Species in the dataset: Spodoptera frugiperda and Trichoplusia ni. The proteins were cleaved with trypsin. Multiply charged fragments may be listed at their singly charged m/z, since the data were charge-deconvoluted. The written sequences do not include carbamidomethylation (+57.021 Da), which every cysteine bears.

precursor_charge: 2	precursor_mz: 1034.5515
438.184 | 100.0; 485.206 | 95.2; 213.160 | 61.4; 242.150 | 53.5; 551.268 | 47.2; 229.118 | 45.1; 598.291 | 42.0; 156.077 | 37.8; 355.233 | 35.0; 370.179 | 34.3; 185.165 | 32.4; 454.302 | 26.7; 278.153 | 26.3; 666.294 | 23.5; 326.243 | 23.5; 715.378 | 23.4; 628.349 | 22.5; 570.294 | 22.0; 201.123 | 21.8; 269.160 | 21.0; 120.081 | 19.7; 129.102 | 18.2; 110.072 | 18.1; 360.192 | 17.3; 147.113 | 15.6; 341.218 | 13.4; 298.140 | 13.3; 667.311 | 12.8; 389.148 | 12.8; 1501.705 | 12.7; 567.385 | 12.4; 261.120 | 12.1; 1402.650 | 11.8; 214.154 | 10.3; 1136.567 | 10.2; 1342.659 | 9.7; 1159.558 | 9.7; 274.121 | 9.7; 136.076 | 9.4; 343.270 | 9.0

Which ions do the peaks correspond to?
156.077 -> y1 | 269.160 -> y2 | 628.349 -> y5 | 715.378 -> y6 | 1159.558 -> y10 | 1402.650 -> y12 | 1501.705 -> y13 | 213.160 -> b2 | 326.243 -> b3 | 454.302 -> b4 | 567.385 -> b5 | 185.165 -> a2 | 341.218 -> internal QIV | 355.233 -> internal LLQ | 360.192 -> internal PYV | 110.072 -> Imm-H | 136.076 -> Imm-Y

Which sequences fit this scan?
{"VLLQIVNESELDSPYVLH": "firm"}

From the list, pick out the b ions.
b2, b3, b4 and b5.

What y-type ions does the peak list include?
y1, y2, y5, y6, y10, y12 and y13.

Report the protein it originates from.
SFRICE_006695 (SFRICE_006695, A0A2H1WRJ8, Spodoptera frugiperda), residues 489 to 506 (shared; other genes: 1).

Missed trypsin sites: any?
No site was missed.